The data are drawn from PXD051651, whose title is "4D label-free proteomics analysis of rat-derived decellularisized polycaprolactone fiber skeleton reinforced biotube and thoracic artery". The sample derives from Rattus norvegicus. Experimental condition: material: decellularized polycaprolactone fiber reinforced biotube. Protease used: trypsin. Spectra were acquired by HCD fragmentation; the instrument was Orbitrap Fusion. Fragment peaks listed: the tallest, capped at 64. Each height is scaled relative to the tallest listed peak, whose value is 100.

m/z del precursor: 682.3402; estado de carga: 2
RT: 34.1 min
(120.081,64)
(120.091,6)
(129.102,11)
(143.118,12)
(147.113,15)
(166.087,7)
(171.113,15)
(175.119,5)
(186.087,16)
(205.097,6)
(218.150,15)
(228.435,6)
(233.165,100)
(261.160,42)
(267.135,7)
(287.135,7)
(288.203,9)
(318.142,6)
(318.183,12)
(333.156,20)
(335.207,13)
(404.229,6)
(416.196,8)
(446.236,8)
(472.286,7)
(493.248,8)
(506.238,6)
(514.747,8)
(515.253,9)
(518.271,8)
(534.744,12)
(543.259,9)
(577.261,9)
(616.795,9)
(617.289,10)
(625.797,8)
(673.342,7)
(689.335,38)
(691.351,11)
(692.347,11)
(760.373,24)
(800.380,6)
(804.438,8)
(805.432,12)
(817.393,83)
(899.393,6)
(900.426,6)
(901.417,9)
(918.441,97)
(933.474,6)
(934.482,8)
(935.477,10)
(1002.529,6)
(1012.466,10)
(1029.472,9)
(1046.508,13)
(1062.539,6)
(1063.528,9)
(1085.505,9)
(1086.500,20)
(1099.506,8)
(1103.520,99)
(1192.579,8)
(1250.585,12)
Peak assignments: a2 (233.165); y11 (1103.520); y9 (918.441); y8 (817.393); immonium F (120.081); b2 (261.160); y6 (689.335); y7 (760.373); int(FGQ) (333.156); y11-NH3 (1086.500); int(GQ) (186.087); y2 (218.150); y1 (147.113); y10 (1046.508); b3 (318.183); y12 (1250.585); y1-H2O (129.102); y12-NH3^2 (617.289); y11-H2O (1085.505); y10-NH3 (1029.472); y12-H2O^2 (616.795); y10-H2O^2+i (515.253); y9-NH3 (901.417); y11-H2O^2 (543.259); b4 (446.236); y12^2 (625.797); y4 (518.271); y10-H2O^2 (514.747); int(GQT) (287.135); y3 (404.229); int(FG) (205.097); y9-H2O (900.426)
Best hit: IFGQTGAGNNWAK
Match confidence: 99%
Chemical formula: C61H90N18O18
Calculated mass: 1362.6680 Da
Mass error: -1.6 ppm
Explained intensity: 75%
Bond coverage: 11 of 12
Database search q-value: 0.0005
Protein match: Tubulin beta chain (Tubb6, A6IXU7)
Residues: 91-103
Measured neutral mass: 1362.666 Da
Specificity: one end was not made by the enzyme